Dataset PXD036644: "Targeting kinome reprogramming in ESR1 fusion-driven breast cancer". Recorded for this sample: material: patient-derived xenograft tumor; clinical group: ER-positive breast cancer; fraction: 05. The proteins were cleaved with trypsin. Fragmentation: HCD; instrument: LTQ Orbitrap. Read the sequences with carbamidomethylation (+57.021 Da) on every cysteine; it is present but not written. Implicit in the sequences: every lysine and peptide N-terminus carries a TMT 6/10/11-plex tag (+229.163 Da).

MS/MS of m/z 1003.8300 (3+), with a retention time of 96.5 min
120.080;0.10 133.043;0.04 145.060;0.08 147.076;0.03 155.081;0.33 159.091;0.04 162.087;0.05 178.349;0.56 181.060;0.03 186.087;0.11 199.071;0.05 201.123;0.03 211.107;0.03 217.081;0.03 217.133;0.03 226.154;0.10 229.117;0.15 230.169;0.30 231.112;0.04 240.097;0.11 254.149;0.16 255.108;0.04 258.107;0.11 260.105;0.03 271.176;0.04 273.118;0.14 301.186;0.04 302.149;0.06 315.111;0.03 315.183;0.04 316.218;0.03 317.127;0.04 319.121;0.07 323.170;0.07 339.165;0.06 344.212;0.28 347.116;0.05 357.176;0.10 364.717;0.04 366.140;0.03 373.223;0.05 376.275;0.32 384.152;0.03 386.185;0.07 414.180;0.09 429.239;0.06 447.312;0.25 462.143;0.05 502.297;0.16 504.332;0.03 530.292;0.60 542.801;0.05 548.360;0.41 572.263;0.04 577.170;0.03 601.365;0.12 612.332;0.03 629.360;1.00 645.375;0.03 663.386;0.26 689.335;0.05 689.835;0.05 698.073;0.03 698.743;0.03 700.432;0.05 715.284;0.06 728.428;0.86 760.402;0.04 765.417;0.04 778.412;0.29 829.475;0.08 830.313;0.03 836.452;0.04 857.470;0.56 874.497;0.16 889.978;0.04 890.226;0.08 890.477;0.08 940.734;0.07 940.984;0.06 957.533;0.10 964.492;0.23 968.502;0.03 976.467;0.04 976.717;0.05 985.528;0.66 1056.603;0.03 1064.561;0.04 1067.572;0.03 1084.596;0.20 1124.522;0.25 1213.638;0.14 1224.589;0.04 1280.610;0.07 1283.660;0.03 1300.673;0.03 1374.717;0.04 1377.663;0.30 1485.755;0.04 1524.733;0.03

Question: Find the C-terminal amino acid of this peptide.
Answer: K (lysine).

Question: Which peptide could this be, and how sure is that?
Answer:
  NWVVEQVESGQFPGVCWDDTAK, 0.99

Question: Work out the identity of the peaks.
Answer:
ion	m/z
b3	629.360
b4	728.428
b6	985.528
b2	530.292
b5	857.470
y3	548.360
int(PG)	155.081
y1	376.275
y10	1377.663
whole tag	230.169
y5	778.412
b1	344.212
y4	663.386
y2	447.312
y7	1124.522
y6	964.492
b7	1084.596
a2	502.297
int(PGV)	254.149
int(VE)	229.117
b8	1213.638
int(SGQ)	273.118
a3	601.365
int(GQ)	186.087
int(EQ-H2O)	240.097
int(EQ)	258.107
int(VEQ)	357.176
a6	957.533
Imm-F	120.080
int(PGVC)	414.180
a5	829.475
int(SG)	145.060
int(CW-CO)	319.121
y9	1280.610
int(PGVCWD)	715.284
int(VEQ-H2O)	339.165
int(FPG)	302.149
int(CWD)	462.143
a4	700.432
int(ES-H2O)	199.071
y10++ M+1	689.835
int(CW)	347.116
y10++	689.335
Imm-W	159.091
Imm-C(cam)	133.043
b11	1485.755
int(SGQ-H2O)	255.108
int(GVC)	317.127
y5-H2O	760.402
b7-NH3	1067.572
int(VE-CO)	201.123
int(VC)	260.105
int(ES)	217.081
y4-H2O	645.375
b9	1300.673
a7	1056.603
int(VE-H2O)	211.107
b6-NH3	968.502
y11	1524.733
a1	316.218
int(CWDD)	577.170
b3-NH3	612.332

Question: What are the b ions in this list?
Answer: b1, b2, b3, b4, b5, b6, b7, b8, b9 and b11.

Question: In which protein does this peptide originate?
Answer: Interferon regulatory factor 9 (IRF9, Q00978, Homo sapiens), residues 14 to 35.

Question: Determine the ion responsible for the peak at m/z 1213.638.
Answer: At m/z 1213.638: b8, corresponding to the first 8 residues (NWVVEQVE), charge 1+.

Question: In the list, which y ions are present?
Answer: y1, y2, y3, y4, y5, y6, y7, y9, y10 and y11.